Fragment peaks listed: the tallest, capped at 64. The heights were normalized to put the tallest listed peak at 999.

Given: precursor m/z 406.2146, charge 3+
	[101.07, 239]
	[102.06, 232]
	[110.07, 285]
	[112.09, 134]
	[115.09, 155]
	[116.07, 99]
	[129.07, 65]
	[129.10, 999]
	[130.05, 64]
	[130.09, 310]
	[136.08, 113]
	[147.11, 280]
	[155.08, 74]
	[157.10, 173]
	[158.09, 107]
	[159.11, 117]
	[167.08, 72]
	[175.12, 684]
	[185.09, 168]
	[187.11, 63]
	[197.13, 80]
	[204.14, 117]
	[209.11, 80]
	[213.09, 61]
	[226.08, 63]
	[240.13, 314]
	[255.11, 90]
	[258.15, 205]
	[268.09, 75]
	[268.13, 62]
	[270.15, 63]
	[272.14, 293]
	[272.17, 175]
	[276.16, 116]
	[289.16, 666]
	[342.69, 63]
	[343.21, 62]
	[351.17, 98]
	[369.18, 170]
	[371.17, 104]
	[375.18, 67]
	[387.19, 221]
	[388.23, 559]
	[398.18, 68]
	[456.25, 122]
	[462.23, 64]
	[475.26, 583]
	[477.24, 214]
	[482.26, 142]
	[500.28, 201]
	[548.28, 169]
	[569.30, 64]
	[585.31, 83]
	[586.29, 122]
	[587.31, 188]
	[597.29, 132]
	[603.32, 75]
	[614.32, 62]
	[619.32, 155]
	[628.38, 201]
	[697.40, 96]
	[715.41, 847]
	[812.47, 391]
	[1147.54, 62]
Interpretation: KEELNQSVNR (0.99)
Modified residues: none
Formula: C49H85N17O19
Calculated mass: 1215.6208 Da
Bonds covered: 8 of 9
Protein: Centriole and centriolar satellite protein OFD1 (OFD1, O75665)
Position in protein: 393-402
Organism: Homo sapiens
Residues the ladder does not order: K1-E2
Assignments: Q immonium = 101.07; E immonium = 102.06; R-NH3 immonium = 112.09; y1-NH3 = 158.09; y1 = 175.12; b3-H2O^2 = 185.09; b2-H2O = 240.13; b2 = 258.15; y2-NH3 = 272.14; y2 = 289.16; b3-H2O = 369.18; b3 = 387.19; y3 = 388.23; y4 = 475.26; b4-H2O = 482.26; b4 = 500.28; y5-H2O = 585.31; y5-NH3 = 586.29; b5-NH3 = 597.29; y5 = 603.32; b5 = 614.32

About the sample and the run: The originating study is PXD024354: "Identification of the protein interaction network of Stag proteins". Source organism: Homo sapiens. Digestion enzyme: trypsin. Which instrument? Q Exactive. Fragment peaks have been charge-reduced to 1+ wherever their charge could be determined.